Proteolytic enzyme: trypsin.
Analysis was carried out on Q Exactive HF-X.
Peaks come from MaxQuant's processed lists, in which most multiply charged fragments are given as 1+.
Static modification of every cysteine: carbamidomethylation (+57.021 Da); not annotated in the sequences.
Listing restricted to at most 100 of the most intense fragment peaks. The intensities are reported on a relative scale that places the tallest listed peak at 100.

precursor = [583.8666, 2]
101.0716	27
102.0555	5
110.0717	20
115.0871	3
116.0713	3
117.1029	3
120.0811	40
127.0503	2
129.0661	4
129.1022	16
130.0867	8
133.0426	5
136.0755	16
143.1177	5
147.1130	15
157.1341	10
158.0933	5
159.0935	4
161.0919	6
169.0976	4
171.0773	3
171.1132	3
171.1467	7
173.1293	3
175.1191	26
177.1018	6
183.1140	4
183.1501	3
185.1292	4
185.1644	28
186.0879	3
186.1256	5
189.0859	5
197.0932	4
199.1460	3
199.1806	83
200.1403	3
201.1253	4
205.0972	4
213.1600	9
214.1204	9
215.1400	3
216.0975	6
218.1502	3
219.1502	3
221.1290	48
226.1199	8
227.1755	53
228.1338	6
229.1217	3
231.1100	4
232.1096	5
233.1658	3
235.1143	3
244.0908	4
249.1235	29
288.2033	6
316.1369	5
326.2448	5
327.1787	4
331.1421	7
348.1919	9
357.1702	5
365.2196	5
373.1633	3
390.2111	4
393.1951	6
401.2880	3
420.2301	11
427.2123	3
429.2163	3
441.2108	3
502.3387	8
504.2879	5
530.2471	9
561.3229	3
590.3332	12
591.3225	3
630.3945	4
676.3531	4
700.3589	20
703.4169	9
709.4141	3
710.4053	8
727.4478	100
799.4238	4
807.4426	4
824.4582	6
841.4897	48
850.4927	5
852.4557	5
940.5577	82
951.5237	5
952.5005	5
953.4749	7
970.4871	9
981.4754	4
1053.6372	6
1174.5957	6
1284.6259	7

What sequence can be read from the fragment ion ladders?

The neutral mass is 1165.719 Da for the 2+ precursor at m/z 583.8666.

Starting from water plus a proton (19.018), the y series reads from the C-terminus:
y1 175.1191: +156.1013 = R
y2 288.2033: +113.0842 = L/I
y3 401.2880: +113.0847 = L/I
y4 502.3387: +101.0507 = T
y5 630.3945: +128.0558 = Q
y6 727.4478: +97.0533 = P
y7 841.4897: +114.0419 = N
y8 940.5577: +99.0680 = V
y9 1053.6372: +113.0795 = L/I
Last y ion to MH+: 113.09 = L/I

We read the b series from the N-terminus, starting from a proton (1.007):
b2 227.1755: +226.1682 = maybe L/I + L/I
b3 326.2448: +99.0693 = V

The matched peptide is IIVNPQTILR, calculated mass 1165.718 Da. The steps do not tell L from I, so the letters chosen there are not shown by the ladders.

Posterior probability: 0.99
Fragment annotation:
mz,ion
101.07,immonium Q
158.09,y1-NH3
175.12,y1
185.16,internal IV-CO
186.13,internal VN-CO
199.18,a2
213.16,internal IV
214.12,internal VN
215.14,internal TI
226.12,internal PQ
227.18,b2
288.20,y2
326.24,b3
401.29,y3
441.21,internal NPQT
502.34,y4
630.39,y5
727.45,y6
824.46,y7-NH3
841.49,y7
940.56,y8
1053.64,y9